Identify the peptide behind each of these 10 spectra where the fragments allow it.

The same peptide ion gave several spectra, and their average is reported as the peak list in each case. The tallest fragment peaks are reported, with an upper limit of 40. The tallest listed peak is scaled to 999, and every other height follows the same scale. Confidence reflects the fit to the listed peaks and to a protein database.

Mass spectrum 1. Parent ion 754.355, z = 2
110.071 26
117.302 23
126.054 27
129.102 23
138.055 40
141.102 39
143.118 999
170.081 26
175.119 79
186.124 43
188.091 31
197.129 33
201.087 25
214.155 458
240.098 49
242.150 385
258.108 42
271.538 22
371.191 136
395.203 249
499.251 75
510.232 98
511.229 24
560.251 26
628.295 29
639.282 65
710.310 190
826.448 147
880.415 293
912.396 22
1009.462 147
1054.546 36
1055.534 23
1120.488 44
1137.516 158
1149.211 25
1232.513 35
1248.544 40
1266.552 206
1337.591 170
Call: (+57.02)-IAEQEGIAEDGYR
Assignment confidence: 99%
Next best: none found
Fragment assignments: 143.118 = a1, 214.155 = a2, 242.150 = b2, 880.415 = y8, 395.203 = y3, 1266.552 = y11, 710.310 = y6, 1337.591 = y12, 1137.516 = y10, 1009.462 = y9, 371.191 = b3, 510.232 = y4, 175.119 = y1, 499.251 = b4, 639.282 = y5, 240.098 = int. EQ-18, 1120.488 = y10-17, 258.108 = int. EQ, 1248.544 = y11-18, 628.295 = b5, 560.251 = y10-18^2+, 201.087 = int. AE, 511.229 = y4 isotope

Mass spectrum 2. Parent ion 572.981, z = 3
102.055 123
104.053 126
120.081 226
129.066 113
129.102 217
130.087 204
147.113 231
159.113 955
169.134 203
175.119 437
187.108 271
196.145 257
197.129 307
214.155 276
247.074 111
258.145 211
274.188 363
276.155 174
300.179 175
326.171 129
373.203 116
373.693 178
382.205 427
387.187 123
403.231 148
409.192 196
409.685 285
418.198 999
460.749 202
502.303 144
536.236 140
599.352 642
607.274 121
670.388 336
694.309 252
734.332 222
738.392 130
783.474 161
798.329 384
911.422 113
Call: QILDVLDVIAPVEVR + a potassium ion in place of a proton (+37.956 Da) (site open)
Assignment confidence: 99%
Next best: none found
Fragment assignments: 599.352 = y5, 175.119 = y1, 274.188 = y2, 670.388 = y6, 214.155 = a2, 300.179 = y5^2+, 783.474 = y7, 403.231 = y3, 502.303 = y4, 738.392 = y13^2+, 326.171 = int. PVE, 102.055 = E immonium

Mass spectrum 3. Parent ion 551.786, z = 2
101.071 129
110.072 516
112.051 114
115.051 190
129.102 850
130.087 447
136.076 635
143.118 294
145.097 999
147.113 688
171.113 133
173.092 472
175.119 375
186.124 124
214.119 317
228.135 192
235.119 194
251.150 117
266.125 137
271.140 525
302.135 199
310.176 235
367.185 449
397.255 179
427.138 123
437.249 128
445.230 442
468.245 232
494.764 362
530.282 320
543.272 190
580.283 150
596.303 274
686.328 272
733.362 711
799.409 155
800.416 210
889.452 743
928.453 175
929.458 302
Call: (+43.01)-AVGVHQSAYK
Assignment confidence: 99%
Next best: none found
Fragment assignments: 129.102 = y1-18, 889.452 = y8, 733.362 = y6, 147.113 = y1, 136.076 = Y immonium, 271.140 = b3, 110.072 = H immonium, 367.185 = y6^2+, 130.087 = y1-17, 445.230 = y8^2+, 494.764 = y9^2+, 214.119 = b2, 596.303 = y5, 310.176 = y2, 468.245 = y4, 115.051 = b1, 543.272 = precursor-17^2+, 266.125 = int. HQ, 101.071 = Q immonium, 186.124 = a2

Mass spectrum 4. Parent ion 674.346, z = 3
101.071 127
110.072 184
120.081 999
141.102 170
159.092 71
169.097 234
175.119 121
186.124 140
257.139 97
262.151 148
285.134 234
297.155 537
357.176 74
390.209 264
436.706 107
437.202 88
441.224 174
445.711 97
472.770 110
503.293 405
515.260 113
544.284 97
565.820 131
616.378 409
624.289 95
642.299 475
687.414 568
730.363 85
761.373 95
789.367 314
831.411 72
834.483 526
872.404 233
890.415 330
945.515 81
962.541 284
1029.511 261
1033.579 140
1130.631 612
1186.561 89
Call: HFGVSNFTPAQ(+0.98)FALLQSR
Assignment confidence: 98%
Next best: none found
Fragment assignments: 120.081 = F immonium, 687.414 = y6, 834.483 = y7, 642.299 = b6, 616.378 = y5, 503.293 = y4, 890.415 = b8, 789.367 = b7, 390.209 = y3, 169.097 = int. PA, 285.134 = b2, 872.404 = b8-18, 110.072 = H immonium, 441.224 = b4, 141.102 = int. PA-28, 262.151 = y2, 101.071 = Q immonium, 175.119 = y1, 436.706 = b8-18^2+, 445.711 = b8^2+, 257.139 = a2, 761.373 = a7, 624.289 = b6-18, 437.202 = b8-17^2+, 945.515 = y8-18

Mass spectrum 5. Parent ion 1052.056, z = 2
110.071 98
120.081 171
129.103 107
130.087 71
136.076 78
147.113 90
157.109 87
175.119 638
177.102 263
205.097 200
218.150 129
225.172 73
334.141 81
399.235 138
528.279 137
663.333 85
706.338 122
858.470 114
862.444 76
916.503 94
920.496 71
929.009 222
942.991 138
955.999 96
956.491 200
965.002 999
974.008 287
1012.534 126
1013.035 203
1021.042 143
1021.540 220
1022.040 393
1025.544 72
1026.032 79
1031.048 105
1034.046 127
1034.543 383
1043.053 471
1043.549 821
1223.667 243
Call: RIEELTGVPIDIISTGPDR with a sodium ion in place of a proton (+21.982 Da); the site is not settled
Assignment confidence: 90%
Next best: none found
Fragment assignments: 965.002 = b18^2+, 1043.549 = precursor-17^2+, 175.119 = y1, 1043.053 = precursor-18^2+, 974.008 = y18^2+, 956.491 = b18-17^2+, 399.235 = b3, 528.279 = b4, 858.470 = y8, 955.999 = b18-18^2+, 157.109 = y1-18

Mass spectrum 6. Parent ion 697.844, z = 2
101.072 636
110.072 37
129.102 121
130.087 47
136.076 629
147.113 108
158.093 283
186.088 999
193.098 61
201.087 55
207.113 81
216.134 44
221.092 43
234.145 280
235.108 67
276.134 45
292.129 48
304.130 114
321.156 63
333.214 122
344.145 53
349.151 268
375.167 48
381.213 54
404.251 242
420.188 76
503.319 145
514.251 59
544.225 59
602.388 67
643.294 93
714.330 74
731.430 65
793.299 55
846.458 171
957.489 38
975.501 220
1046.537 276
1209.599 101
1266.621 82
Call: (+57.02)-AGYAEDEVVAVSK
Assignment confidence: 99%
Next best: none found
Fragment assignments: 186.088 = b2, 101.072 = a1, 136.076 = Y immonium, 158.093 = a2, 234.145 = y2, 1046.537 = y10, 349.151 = b3, 404.251 = y4, 975.501 = y9, 846.458 = y8, 503.319 = y5, 333.214 = y3, 129.102 = y1-18, 147.113 = y1, 1209.599 = y11, 1266.621 = y12, 207.113 = int. YA-28, 420.188 = b4, 235.108 = int. YA, 602.388 = y6, 731.430 = y7, 321.156 = a3, 193.098 = int. GY-28, 793.299 = b7, 201.087 = int. AE, 344.145 = int. DEV, 292.129 = int. GYA, 130.087 = y1-17, 216.134 = y2-18, 221.092 = int. GY, 957.489 = y9-18

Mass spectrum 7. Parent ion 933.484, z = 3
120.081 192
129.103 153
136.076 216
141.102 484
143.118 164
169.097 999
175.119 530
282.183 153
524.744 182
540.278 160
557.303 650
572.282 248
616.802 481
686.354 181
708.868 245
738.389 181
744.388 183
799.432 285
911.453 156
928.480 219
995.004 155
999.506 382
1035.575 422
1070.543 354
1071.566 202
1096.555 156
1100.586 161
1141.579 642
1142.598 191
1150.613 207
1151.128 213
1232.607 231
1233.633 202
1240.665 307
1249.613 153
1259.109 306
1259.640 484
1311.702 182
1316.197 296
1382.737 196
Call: PALGC(+57.02)TEPISLALAAAVAAAELEGPVER, carrying a sodium ion in place of a proton (+21.982 Da) at an undetermined site
Assignment confidence: 99%
Next best: none found
Fragment assignments: 169.097 = b2, 557.303 = y5, 1141.579 = y11, 175.119 = y1, 141.102 = a2, 999.506 = y9, 1070.543 = y10, 1240.665 = y12, 1259.109 = y25^2+, 799.432 = y7, 1232.607 = b12, 928.480 = y8, 1151.128 = y23^2+ isotope, 1150.613 = y23^2+, 1382.737 = y14, 1142.598 = y11 isotope, 1311.702 = y13, 686.354 = y6, 540.278 = y5-17, 911.453 = y8-17, 282.183 = b3

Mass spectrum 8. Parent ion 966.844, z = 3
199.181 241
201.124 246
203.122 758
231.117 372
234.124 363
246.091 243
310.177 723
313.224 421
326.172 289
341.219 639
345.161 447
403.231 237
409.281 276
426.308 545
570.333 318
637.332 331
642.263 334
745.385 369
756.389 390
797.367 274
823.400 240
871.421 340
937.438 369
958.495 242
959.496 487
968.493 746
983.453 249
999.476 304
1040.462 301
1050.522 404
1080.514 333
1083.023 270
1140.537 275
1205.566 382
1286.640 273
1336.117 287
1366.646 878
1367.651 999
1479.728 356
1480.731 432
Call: YGLFSEIRGLGLLIGC(+57.02)VLNADYAGQAK
Assignment confidence: 90%
Next best: none found
Fragment assignments: 1367.651 = y13 isotope, 1366.646 = y13, 341.219 = int. GLGL, 1480.731 = y14 isotope, 1050.522 = y10, 937.438 = y9, 1479.728 = y14, 637.332 = y6, 201.124 = y2-17, 958.495 = y19-17^2+, 823.400 = y8, 403.231 = y4

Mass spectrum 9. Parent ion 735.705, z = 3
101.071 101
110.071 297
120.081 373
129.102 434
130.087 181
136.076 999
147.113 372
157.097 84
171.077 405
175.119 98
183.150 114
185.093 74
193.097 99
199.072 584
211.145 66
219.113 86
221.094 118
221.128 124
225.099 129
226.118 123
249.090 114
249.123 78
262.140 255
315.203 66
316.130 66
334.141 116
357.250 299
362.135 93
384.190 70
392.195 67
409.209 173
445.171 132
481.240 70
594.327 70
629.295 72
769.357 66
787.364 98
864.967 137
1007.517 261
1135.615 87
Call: M(+15.99)TNNPPSAQIKPGEYGFPLK
Assignment confidence: 60%
Next best: M(+15.99)TNNPPSAQIKPGEYGFPIK (prob. 30%)
Fragment assignments for the first candidate: 136.076 = Y immonium, 129.102 = y1-18, 120.081 = F immonium, 147.113 = y1, 357.250 = y3, 1007.517 = y9, 130.087 = y1-17, 864.967 = y16^2+, 221.094 = a2, 183.150 = int. PL-28, 249.090 = b2, 101.071 = Q immonium, 1135.615 = y10, 185.093 = b2-64, 594.327 = int. PPSAQI, 384.190 = int. PSAQ, 481.240 = int. PPSAQ, 211.145 = int. PL

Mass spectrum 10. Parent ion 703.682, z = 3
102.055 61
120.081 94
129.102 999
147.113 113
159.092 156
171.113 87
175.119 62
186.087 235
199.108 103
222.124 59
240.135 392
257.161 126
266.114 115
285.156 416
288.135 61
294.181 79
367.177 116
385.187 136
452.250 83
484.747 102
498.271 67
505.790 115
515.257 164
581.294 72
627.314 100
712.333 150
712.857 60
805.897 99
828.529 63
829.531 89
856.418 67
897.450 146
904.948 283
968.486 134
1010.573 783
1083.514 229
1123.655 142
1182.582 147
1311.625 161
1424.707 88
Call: EK(+43.01)PTWLEVDAGKMEGTFK
Assignment confidence: 55%
Next best: (+43.01)-EKPTWLEVDAGKMEGTFK (prob. 45%)
The site of the modification is ambiguous.
Fragment assignments for the first candidate: 129.102 = y1-18, 904.948 = y16^2+, 1083.514 = y10, 1311.625 = y12, 159.092 = W immonium, 712.333 = y6, 1182.582 = y11, 897.450 = y8, 385.187 = int. PTW, 968.486 = y9, 257.161 = int. AGK, 367.177 = int. PTW-18, 147.113 = y1, 484.747 = y9^2+, 627.314 = int. PTWLE, 805.897 = y14^2+, 120.081 = F immonium, 1424.707 = y13, 452.250 = y4, 294.181 = y2, 581.294 = y5, 498.271 = int. PTWL, 856.418 = y15^2+, 102.055 = a1, 712.857 = y13^2+

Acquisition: Taxon: Escherichia coli. These are HCD spectra.